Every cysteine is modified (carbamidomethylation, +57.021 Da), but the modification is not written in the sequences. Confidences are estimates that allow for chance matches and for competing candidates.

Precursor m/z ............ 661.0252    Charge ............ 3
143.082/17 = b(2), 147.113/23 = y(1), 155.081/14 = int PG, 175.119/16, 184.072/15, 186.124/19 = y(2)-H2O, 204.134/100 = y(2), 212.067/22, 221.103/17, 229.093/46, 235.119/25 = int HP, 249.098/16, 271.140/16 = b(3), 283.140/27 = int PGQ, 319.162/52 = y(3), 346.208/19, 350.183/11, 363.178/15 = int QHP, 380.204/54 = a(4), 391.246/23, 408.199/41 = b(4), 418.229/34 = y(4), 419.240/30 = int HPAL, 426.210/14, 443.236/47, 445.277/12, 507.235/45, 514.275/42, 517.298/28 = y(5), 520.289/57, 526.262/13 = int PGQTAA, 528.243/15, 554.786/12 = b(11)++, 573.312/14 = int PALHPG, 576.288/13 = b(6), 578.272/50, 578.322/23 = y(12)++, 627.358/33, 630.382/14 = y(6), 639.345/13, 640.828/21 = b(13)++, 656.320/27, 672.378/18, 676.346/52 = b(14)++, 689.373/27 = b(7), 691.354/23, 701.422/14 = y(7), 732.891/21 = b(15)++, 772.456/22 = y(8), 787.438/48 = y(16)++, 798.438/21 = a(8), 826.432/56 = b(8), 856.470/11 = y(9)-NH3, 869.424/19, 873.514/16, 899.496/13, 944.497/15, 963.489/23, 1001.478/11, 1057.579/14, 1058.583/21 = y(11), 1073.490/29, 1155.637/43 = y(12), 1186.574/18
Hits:
#1 AAQHPALHPGQTAAIVVDGK	99%
PTMs: none
Molecular formula: C87H141N27O26
Precursor mass error: -0.2 ppm
Share of listed intensity explained: 56%
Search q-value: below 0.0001
From protein: Phenylalanine--tRNA ligase beta subunit (pheT, B6EN07)
Protein positions: 638-657
Order not shown by the fragments: P5-A6, G10-Q11

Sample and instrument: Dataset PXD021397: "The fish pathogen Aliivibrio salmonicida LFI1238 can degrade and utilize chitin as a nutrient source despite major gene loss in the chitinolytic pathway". Species of origin: Aliivibrio salmonicida LFI1238. The sample: strain: LFI1238; medium: minimal medium with 1% beta-chitin as sole carbon source; time: mid-exponential phase. The proteins were cleaved with trypsin. For these measurements the instrument was Q Exactive and fragmentation was done by HCD.